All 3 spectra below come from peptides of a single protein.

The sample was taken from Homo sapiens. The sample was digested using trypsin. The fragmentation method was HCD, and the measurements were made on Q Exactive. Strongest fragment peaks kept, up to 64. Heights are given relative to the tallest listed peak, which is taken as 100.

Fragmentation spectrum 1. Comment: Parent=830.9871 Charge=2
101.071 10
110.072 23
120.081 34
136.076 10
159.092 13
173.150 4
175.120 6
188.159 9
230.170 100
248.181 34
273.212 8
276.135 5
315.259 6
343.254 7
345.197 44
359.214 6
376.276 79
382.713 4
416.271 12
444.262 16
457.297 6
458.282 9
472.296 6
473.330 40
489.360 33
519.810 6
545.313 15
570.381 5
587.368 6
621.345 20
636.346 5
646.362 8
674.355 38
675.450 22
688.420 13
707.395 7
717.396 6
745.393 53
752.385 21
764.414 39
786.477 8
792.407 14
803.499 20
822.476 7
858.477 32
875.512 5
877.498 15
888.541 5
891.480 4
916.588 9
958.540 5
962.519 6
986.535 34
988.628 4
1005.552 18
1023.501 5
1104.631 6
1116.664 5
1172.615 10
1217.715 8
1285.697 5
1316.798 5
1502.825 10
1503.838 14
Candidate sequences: {"(tmt)-DVTEAIQWIK(tmt)": 0.99}
Explained peaks: {"376.276": "y1 +K(tmt)", "489.360": "y2 +I", "803.499": "y4 +QW", "916.588": "y5 +I", "1116.664": "y7 +EA", "1217.715": "y8 +T", "345.197": "b1 +(tmt)-D", "444.262": "b2 +V", "545.313": "b3 +T", "674.355": "b4 +E", "745.393": "b5 +A", "858.477": "b6 +I", "986.535": "b7 +Q", "1172.615": "b8 +W", "1285.697": "b9 +I", "786.477": "y4-NH3", "416.271": "a2", "646.362": "a4", "717.396": "a5", "958.540": "a7", "822.476": "p-NH3^2", "101.071": "imm Q", "159.092": "imm W", "230.170": "intact tag"}

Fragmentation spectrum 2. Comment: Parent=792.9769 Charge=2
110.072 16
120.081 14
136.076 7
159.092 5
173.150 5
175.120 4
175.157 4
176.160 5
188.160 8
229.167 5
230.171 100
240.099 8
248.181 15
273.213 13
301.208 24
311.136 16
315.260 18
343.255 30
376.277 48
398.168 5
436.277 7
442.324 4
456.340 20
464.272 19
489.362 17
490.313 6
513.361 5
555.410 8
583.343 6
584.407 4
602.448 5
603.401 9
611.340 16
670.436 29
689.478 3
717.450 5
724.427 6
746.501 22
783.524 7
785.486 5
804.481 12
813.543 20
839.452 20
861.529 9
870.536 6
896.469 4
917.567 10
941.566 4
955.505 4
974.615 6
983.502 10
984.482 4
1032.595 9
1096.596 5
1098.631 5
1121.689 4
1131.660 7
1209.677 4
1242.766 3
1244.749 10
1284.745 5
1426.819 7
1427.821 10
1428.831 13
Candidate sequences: {"(tmt)-AYFLDGSLLK(tmt)": 0.99}
Explained peaks: {"376.277": "y1 +K(tmt)", "489.362": "y2 +L", "602.448": "y3 +L", "689.478": "y4 +S", "746.501": "y5 +G", "861.529": "y6 +D", "974.615": "y7 +L", "1121.689": "y8 +F", "1284.745": "y9 +Y", "301.208": "b1 +(tmt)-A", "464.272": "b2 +Y", "611.340": "b3 +F", "724.427": "b4 +L", "839.452": "b5 +D", "896.469": "b6 +G", "983.502": "b7 +S", "1096.596": "b8 +L", "1209.677": "b9 +L", "273.213": "a1", "436.277": "a2", "583.343": "a3", "120.081": "imm F", "136.076": "imm Y", "230.171": "intact tag"}

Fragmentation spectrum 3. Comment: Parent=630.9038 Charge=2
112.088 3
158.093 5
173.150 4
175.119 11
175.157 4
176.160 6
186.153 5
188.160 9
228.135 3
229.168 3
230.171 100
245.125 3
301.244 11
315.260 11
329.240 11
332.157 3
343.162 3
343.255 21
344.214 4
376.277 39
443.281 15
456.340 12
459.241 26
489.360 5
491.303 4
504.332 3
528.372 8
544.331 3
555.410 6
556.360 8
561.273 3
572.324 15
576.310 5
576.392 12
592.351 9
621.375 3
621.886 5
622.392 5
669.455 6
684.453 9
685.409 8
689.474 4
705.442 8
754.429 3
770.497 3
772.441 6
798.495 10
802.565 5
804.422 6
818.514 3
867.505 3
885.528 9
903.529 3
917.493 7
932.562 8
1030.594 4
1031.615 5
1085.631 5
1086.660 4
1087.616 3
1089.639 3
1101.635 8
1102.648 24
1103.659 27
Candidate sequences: {"(tmt)-VNILTDK(tmt)": 0.95}
Explained peaks: {"376.277": "y1 +K(tmt)", "491.303": "y2 +D", "592.351": "y3 +T", "705.442": "y4 +L", "818.514": "y5 +I", "932.562": "y6 +N", "329.240": "b1 +(tmt)-V", "443.281": "b2 +N", "556.360": "b3 +I", "669.455": "b4 +L", "770.497": "b5 +T", "885.528": "b6 +D", "344.214": "y4-H2O^2", "867.505": "b6-H2O", "301.244": "a1", "528.372": "a3", "621.886": "p-H2O^2", "622.392": "p-NH3^2", "230.171": "intact tag"}
Probable second peptide in the scan: (tmt)-NDLISIK(tmt), charge 2, m/z 630.90; its peaks: b2 459.241, y2 489.360, b3 572.324, y3 576.392, b4 685.409, y4 689.474, b5 772.441, y5 802.565

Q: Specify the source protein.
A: Spectrin alpha chain, erythrocytic 1 (SPTA1, P02549).